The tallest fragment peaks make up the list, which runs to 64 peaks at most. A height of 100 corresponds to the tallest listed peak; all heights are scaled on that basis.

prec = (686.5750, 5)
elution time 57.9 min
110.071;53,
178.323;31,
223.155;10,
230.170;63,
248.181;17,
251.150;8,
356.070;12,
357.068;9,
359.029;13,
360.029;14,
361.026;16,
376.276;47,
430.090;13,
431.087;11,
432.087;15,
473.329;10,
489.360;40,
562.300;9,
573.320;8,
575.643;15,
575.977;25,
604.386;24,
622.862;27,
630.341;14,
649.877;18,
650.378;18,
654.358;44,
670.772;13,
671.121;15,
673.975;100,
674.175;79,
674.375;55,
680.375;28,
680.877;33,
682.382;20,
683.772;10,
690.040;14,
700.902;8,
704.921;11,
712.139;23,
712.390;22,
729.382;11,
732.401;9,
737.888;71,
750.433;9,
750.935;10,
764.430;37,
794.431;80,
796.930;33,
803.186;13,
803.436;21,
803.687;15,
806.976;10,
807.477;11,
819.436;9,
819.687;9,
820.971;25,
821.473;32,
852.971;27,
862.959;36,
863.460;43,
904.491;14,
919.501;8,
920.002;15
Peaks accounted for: 376.276: y1 +K[TMT6plex]; 489.360: y2 +L; 604.386: y3 +D; 904.491: y6 +GQD; 622.862: y9^2+ +ALR; 680.375: y10^2+ +D; 737.888: y11^2+ +D; 794.431: y12^2+ +L; 862.959: y13^2+ +H; 575.643: y13^3+; 919.501: y14^2+ +L; 573.320: b3 +[TMT6plex]-NTQ; 630.341: b4 +G; 732.401: b9^2+; 852.971: b11^2+ +QL; 729.382: y11-NH3^2+; 110.071: imm. H; 230.170: whole tag; 575.977: y13^3+ isotope; 680.877: y10^2+ isotope; 863.460: y13^2+ isotope; 920.002: y14^2+ isotope
Best match: [TMT6plex]-NTQGM[Oxidation]LK[TMT6plex]DTQLHLDDALRGQDDLK[TMT6plex] (almost certain, 99%)
Molecular formula: C137[13C]12H249N38[15N]3O48S; Bonds covered: 13 of 23; Protein: Myosin-4 (Myh4, Q5SX39); Location: 1649-1672; Stretches of unproven order: N1-Q3, M5-T9, A16-R18, G19-D21

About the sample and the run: Taxonomy: Mus musculus. Recorded for this sample: strain: C57BL/6J; material: quadriceps muscle; extract: TiO2 phosphopeptide enrichment (acetyl-lysine flow-through); sex: male; mixed groups: young, aged, aged + Corylin, pooled reference. Enzyme: trypsin. Spectra were acquired on Orbitrap Fusion Lumos.